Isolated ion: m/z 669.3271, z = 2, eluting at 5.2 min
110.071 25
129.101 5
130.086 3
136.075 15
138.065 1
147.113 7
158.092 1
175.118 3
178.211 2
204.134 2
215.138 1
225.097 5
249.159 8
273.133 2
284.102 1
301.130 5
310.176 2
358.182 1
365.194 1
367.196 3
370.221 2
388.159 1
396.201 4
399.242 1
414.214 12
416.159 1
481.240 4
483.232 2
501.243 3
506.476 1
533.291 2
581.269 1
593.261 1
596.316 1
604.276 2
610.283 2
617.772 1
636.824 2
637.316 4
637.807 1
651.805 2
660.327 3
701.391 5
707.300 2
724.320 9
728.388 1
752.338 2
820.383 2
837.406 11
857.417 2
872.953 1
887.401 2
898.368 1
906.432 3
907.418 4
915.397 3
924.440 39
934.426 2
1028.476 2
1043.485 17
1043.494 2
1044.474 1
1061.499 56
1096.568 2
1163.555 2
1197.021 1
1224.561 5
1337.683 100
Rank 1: LYHSINENGYK (secure, 99%)
Modified residues: none | Calculated mass: 1336.6412 Da | Error: -1.1 ppm | Share of listed intensity explained: 59% | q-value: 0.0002 | Order not shown by the fragments: none
Peak assignments: 110.071: H immonium; 129.101: y1-H2O; 130.086: y1-NH3; 136.075: Y immonium; 147.113: y1; 225.097: internal-HS; 249.159: a2; 273.133: internal-YH-CO; 301.130: internal-YH; 310.176: y2; 367.196: y3; 388.159: internal-YHS; 396.201: b3-H2O; 414.214: b3; 481.240: y4; 483.232: b4-H2O; 501.243: b4; 593.261: y5-NH3; 596.316: b5-H2O; 604.276: y10-NH3^2; 610.283: y5; 660.327: precursor-H2O^2; 707.300: y6-NH3; 724.320: y6; 820.383: y7-NH3; 837.406: y7; 857.417: b7; 906.432: y8-H2O; 907.418: y8-NH3; 924.440: y8; 1028.476: b9; 1043.494: y9-H2O; 1044.474: y9-NH3; 1061.499: y9; 1224.561: y10

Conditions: The proteins had been digested by trypsin. Analysis was carried out on Orbitrap Fusion Lumos.